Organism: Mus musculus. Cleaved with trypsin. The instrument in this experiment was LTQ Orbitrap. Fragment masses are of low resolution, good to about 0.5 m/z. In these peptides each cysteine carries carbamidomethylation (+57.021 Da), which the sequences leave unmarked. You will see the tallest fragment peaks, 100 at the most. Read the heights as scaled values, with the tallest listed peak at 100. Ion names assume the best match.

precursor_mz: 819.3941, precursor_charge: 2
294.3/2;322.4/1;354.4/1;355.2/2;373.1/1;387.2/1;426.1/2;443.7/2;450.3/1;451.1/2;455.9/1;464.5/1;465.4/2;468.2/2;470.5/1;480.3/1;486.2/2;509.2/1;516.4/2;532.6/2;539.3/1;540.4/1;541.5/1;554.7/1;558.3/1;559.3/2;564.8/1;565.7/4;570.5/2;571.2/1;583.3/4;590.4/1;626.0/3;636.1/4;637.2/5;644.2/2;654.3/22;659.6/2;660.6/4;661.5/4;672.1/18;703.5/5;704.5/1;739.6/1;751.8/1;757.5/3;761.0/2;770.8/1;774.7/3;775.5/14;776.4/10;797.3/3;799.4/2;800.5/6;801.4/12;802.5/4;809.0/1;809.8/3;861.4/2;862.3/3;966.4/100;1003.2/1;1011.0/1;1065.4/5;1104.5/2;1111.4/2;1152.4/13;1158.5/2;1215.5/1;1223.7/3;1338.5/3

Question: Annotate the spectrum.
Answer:
* 294.3 = y(2) +LR[Label:13C(6)]
* 966.4 = y(8)
* 1065.4 = y(9) +V
* 1152.4 = y(10) +S
* 1338.5 = y(12) +DA
* 672.1 = b(7)
* 1158.5 = b(11)
* 468.2 = b(5)-H2O
* 654.3 = b(7)-H2O
* 644.2 = a(7)

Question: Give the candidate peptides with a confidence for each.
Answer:
* GEIDASVPEMEADLR[Label:13C(6)] - 0.99

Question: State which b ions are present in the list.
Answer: b7 and b11.

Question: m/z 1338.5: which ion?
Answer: The identity of the m/z 1338.5 peak is y(12): the last 12 residues (DASVPEMEADLR), charge 1+.

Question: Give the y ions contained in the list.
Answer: y2, y8, y9, y10 and y12.

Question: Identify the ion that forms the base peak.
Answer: m/z: 966.4 | Ion: y(8) | Description: the last 8 residues (PEMEADLR), charge 1+